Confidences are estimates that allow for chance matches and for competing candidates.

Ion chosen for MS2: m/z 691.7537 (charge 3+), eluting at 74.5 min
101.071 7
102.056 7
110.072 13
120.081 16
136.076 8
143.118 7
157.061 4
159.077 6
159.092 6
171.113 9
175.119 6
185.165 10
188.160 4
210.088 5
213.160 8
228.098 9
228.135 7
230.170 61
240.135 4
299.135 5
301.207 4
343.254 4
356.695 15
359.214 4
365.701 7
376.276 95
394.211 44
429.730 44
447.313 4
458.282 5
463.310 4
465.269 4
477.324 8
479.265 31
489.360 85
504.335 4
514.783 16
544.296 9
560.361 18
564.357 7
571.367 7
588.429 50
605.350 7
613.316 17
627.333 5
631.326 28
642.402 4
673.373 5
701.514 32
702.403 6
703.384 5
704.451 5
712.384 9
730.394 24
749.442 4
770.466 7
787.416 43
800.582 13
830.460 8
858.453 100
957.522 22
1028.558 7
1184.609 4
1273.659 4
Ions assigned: 102.056 is immonium E | 143.118 is int AV-CO | 159.077 is int AS | 171.113 is int AV | 185.165 is int VL-CO | 213.160 is int VL | 228.135 is int VGA | 230.170 is tag ion | 301.207 is b1 | 376.276 is y1 | 489.360 is y2 | 544.296 is b3 | 588.429 is y3 | 613.316 is b4-H2O | 631.326 is b4 | 701.514 is y4 | 702.403 is a5 | 712.384 is b5-H2O | 730.394 is b5 | 787.416 is b6 | 800.582 is y5 | 830.460 is a7 | 858.453 is b7 | 957.522 is b8 | 1028.558 is b9 | 1184.609 is b11-H2O | 1273.659 is b12
Proposed sequence: (+229.16)-AENSVGAVASSAVLVIK(+229.16) - 0.99
Error: +7.0 ppm; Matched intensity: 66%; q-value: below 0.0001; Protein: Titin (Ttn, A2ASS6)
Probable co-eluting peptide: (+229.16)-LLDAQLSTGGIVDPSK(+229.16) [z=3] - 463.310 is y2 | 560.361 is y3 | 571.367 is b3 | 642.402 is b4 | 770.466 is b5

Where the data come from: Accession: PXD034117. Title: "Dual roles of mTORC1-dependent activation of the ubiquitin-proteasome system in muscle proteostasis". The analysed material came from Mus musculus. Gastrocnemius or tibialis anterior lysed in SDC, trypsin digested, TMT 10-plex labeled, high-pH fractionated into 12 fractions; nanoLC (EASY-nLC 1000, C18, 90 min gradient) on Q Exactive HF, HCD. The sample: material: skeletal muscle. enzyme=trypsin. MS instrument: Q Exactive HF.